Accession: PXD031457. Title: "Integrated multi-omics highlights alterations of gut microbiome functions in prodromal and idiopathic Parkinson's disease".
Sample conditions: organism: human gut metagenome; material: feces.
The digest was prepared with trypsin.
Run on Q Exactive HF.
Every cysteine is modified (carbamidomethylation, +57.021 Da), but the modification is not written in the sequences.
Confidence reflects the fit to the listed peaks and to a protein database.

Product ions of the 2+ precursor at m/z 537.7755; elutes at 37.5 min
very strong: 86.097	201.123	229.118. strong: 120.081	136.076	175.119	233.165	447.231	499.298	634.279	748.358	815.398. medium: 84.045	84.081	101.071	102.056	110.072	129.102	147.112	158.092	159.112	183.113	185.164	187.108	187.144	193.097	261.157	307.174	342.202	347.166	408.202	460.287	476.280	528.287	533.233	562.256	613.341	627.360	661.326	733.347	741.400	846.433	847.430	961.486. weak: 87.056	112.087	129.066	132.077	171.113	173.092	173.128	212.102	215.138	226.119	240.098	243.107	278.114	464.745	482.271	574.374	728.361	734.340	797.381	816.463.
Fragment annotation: 84.045 (imm(E-H2O)) | 86.097 (imm(L/I)) | 102.056 (imm(E)) | 112.087 (imm(R-NH3)) | 158.092 (y_1-NH3+) | 175.119 (y_1+) | 201.123 (a_2+) | 229.118 (b_2+) | 342.202 (b_3+) | 347.166 (y_3+) | 533.233 (y_5+) | 634.279 (y_6+) | 733.347 (y_7+) | 846.433 (y_8+)
Call: VELVTGEGDR
Assignment confidence: 0.99
PTMs: none
Elemental formula: C44H75N13O18
Mass error: +1.1 ppm
Explained intensity: 45%
Bond coverage: 6 of 9
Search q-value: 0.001
Order not shown by the fragments: V1-E2, G6-E7, G8-D9
Looks chimeric with: IGYNQPAGVR, 2+, precursor 537.79. Ions: 171.113 (b_2+) | 499.298 (y_5+) | 627.360 (y_6+) | 741.400 (y_7+) | 961.486 (y_9+)